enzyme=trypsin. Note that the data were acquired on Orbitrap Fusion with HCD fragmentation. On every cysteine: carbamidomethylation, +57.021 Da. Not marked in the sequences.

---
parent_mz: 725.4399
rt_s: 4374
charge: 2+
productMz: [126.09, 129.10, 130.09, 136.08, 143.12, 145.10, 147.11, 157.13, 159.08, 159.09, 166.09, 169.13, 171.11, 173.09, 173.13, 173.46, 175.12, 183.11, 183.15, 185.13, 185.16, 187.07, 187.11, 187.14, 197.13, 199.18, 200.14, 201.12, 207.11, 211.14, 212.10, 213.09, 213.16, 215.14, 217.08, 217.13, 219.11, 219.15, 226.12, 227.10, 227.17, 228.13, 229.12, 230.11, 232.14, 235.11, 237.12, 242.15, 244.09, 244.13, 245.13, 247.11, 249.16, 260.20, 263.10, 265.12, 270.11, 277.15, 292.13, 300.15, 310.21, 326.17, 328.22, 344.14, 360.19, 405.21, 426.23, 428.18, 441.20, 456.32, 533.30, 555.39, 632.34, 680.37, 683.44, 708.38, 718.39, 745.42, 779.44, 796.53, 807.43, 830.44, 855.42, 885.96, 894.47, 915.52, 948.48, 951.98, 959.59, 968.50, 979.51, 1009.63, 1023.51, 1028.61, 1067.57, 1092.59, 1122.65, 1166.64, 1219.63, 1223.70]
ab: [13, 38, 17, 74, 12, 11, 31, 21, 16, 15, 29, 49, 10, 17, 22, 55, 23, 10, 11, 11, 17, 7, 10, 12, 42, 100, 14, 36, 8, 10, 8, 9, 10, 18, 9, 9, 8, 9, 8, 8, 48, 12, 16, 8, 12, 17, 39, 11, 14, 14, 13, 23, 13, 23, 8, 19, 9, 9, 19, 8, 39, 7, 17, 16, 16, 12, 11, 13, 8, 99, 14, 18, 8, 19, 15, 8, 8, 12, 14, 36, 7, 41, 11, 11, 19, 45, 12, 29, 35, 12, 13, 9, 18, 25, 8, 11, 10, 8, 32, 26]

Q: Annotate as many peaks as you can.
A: a2 at 199.18; y4 at 456.32; immonium Y at 136.08; b2 at 227.17; b3-H2O at 310.21; y1-H2O at 129.10; y7 at 796.53; y8 at 959.59; y1 at 147.11; y10 at 1223.70; y2 at 260.20; y5 at 555.39; b3 at 328.22; y1-NH3 at 130.09; y6 at 683.44; TYY internal at 428.18; YLQ internal at 405.21; y9 at 1122.65

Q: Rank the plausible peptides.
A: LITYYLQVPVLK, 0.99

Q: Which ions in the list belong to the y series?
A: y1, y2, y4, y5, y6, y7, y8, y9 and y10.

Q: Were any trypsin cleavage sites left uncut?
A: None were missed.